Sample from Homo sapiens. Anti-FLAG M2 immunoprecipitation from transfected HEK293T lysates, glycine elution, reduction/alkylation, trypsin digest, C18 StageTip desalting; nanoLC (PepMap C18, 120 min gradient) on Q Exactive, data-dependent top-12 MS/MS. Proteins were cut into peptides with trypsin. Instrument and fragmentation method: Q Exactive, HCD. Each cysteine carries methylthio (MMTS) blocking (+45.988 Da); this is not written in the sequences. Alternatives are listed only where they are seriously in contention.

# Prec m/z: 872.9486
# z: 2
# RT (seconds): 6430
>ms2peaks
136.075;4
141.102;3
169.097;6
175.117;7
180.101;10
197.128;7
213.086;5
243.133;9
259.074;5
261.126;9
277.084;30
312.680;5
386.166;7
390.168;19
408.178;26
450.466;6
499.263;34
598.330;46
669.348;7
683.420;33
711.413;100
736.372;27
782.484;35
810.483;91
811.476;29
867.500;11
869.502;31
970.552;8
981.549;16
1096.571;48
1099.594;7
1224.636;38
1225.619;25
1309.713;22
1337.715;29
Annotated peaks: 408.178 [y3+], 499.263 [b4+], 598.330 [b5+], 711.413 [b6+], 810.483 [b7+], 867.500 [b8+], 981.549 [b9+], 1096.571 [b10+], 1224.636 [b11+], 1337.715 [b12+], 243.133 [y2-H2O+], 390.168 [y3-H2O+], 683.420 [a6+], 782.484 [a7+], 1309.713 [a12+], 259.074 [M[Oxidation]E-H2O internal], 261.126 [LM[Oxidation] internal], 277.084 [M[Oxidation]E internal], 386.166 [VGND internal]
Proposed peptide: RVNEVIVGNDQLM[Oxidation]EI (almost certain)
PTMs: oxidation on M13 | Formula: C73H125N21O26S | Calculated mass: 1743.8825 Da | Error: +0.1 ppm | Intensity explained: 76% | Bond coverage: 9 of 14 | Protein: Translation initiation factor eIF2B subunit gamma (EIF2B3, Q9NR50) | Taxon: Homo sapiens | Precursor neutral mass: 1743.883 Da | Order taken from the database: R1-E4, M13-I15